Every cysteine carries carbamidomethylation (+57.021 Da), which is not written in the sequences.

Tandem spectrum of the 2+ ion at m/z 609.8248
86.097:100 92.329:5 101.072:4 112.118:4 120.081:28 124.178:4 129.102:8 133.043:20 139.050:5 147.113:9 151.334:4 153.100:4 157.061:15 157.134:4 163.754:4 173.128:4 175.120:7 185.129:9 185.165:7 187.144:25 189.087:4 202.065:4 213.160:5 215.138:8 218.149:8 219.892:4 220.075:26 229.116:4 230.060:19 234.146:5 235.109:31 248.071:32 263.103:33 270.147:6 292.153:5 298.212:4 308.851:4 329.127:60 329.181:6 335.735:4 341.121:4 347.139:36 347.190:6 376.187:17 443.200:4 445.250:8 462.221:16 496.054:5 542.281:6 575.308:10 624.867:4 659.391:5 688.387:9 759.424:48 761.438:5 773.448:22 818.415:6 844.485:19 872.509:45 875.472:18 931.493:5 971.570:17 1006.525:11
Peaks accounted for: immonium L/I (86.097), b3-H2O (329.127), y7 (759.424), y8 (872.509), b3 (347.139), b2 (248.071), a2 (220.075), a1 (133.043), b2-H2O (230.060), y9 (971.570), y4 (462.221), y5 (575.308), y6 (688.387), int LA (185.129), y1 (147.113), y2 (218.149), y1-H2O (129.102), int VL-CO (185.165), y3-H2O (329.181), y3 (347.190), int VL (213.160), int LA-CO (157.134), int LAL (298.212)
Possible sequences:
- CSVLALLDEAK: firm
Modified residues: only the fixed ones; Elemental formula: C52H91N13O18S; Calculated mass: 1217.6326 Da; Error: +2.0 ppm; Matched intensity: 58%; Cleavages seen: 9 of 10; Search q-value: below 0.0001; Protein: Nesprin-2 (Syne2, Q6ZWQ0); Taxon: Mus musculus; Order not fixed by the main ion series: C1-S2

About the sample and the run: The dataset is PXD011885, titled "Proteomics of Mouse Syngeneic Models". The sample was obtained from Mus musculus. The sample: strain: LLCsr; tumor type: lung cancer; extract: membrane-enriched fraction. Cleaved with trypsin. Tandem mass spectra were obtained on Q Exactive by means of HCD fragmentation.